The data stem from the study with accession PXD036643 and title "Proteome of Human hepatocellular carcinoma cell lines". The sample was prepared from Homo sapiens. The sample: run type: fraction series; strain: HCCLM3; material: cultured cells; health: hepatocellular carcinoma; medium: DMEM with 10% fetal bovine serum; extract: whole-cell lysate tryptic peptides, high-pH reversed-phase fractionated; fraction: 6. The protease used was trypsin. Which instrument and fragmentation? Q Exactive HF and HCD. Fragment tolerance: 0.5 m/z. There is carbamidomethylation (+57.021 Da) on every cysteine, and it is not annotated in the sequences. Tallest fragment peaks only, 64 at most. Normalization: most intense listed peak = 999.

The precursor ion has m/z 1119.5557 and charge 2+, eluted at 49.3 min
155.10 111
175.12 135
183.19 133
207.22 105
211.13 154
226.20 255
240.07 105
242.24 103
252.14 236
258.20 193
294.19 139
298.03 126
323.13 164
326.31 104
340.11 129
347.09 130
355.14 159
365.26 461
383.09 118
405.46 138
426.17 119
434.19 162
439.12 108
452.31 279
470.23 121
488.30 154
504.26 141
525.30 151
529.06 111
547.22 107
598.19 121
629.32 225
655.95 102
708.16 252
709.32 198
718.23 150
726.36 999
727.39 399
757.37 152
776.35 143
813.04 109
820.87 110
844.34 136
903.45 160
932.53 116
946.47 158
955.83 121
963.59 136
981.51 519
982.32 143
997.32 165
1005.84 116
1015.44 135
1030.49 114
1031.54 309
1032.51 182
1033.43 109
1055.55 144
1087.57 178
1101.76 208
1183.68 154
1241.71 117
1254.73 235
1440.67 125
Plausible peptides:
* VQHCICSVASDHSVGLLSLR | 99%
Modified residues: only the fixed ones; Elemental formula: C93H156N30O30S2; Calculated monoisotopic mass: 2237.1045 Da; Share of listed intensity explained: 24%; Cleavages seen: 8 of 19; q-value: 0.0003; Neutral mass: 2237.097 Da
Marked peaks: 175.12 = y1 | 211.13 = b2-NH3 | 365.26 = b3 | 488.30 = y4 | 525.30 = b4 | 629.32 = b11 2+ | 963.59 = y9-H2O | 981.51 = y9 | 982.32 = y9 M+1 | 1055.55 = b9 | 1183.68 = y11 | 1254.73 = y12 | 1440.67 = y14